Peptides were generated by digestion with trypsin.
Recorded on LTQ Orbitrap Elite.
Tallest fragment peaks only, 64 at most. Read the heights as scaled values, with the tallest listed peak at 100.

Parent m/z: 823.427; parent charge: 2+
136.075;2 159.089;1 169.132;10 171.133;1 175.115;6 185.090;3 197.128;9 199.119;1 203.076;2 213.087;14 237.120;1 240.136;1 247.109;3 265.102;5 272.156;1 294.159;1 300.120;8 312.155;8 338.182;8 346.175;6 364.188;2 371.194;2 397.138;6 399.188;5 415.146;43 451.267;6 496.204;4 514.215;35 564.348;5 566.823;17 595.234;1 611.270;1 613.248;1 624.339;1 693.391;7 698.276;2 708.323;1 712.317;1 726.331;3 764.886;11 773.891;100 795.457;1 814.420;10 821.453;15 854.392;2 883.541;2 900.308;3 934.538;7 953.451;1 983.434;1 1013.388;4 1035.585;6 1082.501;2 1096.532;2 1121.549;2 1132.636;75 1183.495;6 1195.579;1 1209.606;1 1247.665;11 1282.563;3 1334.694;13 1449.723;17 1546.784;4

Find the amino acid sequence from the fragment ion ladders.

Neutral mass 1644.839 Da (precursor m/z 823.427, 2+).

Series: y; read from: C-terminus; start: water plus a proton (19.018):
y2 338.182: +319.164 = a gap that may be R + Y (this step gives no order)
y3 451.267: +113.085 = L/I
y4 564.348: +113.081 = L/I
y5 693.391: +129.043 = E
y6 821.453: +128.062 = Q
y7 934.538: +113.085 = L/I
y8 1035.585: +101.047 = T
y9 1132.636: +97.051 = P
y10 1247.665: +115.029 = D
y11 1334.694: +87.029 = S
y12 1449.723: +115.029 = D
y13 1546.784: +97.061 = P
Whole peptide (MH+) minus the last y ion: 99.06 = V

Beginning at a proton (1.007), read the b ions from the N-terminus:
b2 197.128: +196.121 = a gap that may be P + V (this step gives no order)
b3 312.155: +115.027 = D
b4 399.188: +87.033 = S
b5 514.215: +115.027 = D
b6 611.270: +97.055 = P
b7 712.317: +101.047 = T
b9 953.451: +241.134 = a gap that may be L/I + Q (this step gives no order)
b10 1082.501: +129.050 = E
b11 1195.579: +113.078 = L/I
From the final b ion to the whole peptide (MH+ minus water): 432.26 = an open gap

The steps fix VPDSDPTLQELL[gap 319.164], where a mass stands for residues that they leave open. Read L as L or I.

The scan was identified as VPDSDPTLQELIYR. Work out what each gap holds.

YR weighs 319.164, for the gap of 319.164.
Total: 1644.836 Da calculated, 1644.839 Da from the precursor.

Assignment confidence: 99%
Fragment matches: 338.182: y2, 451.267: y3, 564.348: y4, 693.391: y5, 821.453: y6, 934.538: y7, 1035.585: y8, 1132.636: y9, 566.823: y9(2+), 1247.665: y10, 624.339: y10(2+), 1334.694: y11, 1449.723: y12, 1546.784: y13, 773.891: y13(2+), 197.128: b2, 312.155: b3, 399.188: b4, 514.215: b5, 611.270: b6, 712.317: b7, 953.451: b9, 1082.501: b10, 1195.579: b11, 764.886: y13-H2O(2+), 496.204: b5-H2O, 169.132: a2, 371.194: a4, 814.420: precursor-H2O(2+), 185.090: int. PD-CO, 213.087: int. PD, 300.120: int. PDS, 415.146: int. PDSD, 613.248: int. PDSDPT, 136.075: Y immonium